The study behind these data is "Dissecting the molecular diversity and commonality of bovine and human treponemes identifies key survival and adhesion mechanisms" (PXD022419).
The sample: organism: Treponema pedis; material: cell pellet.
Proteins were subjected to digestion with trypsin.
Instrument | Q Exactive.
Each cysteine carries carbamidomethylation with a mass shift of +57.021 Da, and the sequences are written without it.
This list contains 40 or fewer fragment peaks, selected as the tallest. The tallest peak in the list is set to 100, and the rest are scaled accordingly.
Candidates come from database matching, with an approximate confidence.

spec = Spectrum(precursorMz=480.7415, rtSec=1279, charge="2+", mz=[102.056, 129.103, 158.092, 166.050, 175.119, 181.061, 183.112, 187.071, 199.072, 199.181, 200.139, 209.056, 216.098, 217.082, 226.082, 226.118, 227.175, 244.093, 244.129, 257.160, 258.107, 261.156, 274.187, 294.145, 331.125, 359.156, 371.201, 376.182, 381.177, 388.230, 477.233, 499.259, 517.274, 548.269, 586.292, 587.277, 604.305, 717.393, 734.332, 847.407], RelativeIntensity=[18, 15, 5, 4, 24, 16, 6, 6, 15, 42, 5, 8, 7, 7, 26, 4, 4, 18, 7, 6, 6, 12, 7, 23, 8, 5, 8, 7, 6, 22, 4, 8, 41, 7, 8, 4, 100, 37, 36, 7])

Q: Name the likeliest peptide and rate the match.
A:
* ENLSENVR - 99%

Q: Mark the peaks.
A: 175.119 = y1; 274.187 = y2; 388.230 = y3; 517.274 = y4; 604.305 = y5; 717.393 = y6; 244.093 = b2; 158.092 = y1-NH3; 257.160 = y2-NH3; 371.201 = y3-NH3; 499.259 = y4-H2O; 586.292 = y5-H2O; 587.277 = y5-NH3; 294.145 = y5-NH3^2; 226.082 = b2-H2O; 102.056 = a1; 216.098 = a2; 199.072 = int(SE-H2O); 217.082 = int(SE); 331.125 = int(SEN)
Probable co-eluting peptide: IIGEATDNK, charge 2, m/z 480.75; its peaks: 227.175 = b2; 261.156 = y2; 376.182 = y3; 477.233 = y4; 548.269 = y5; 734.332 = y7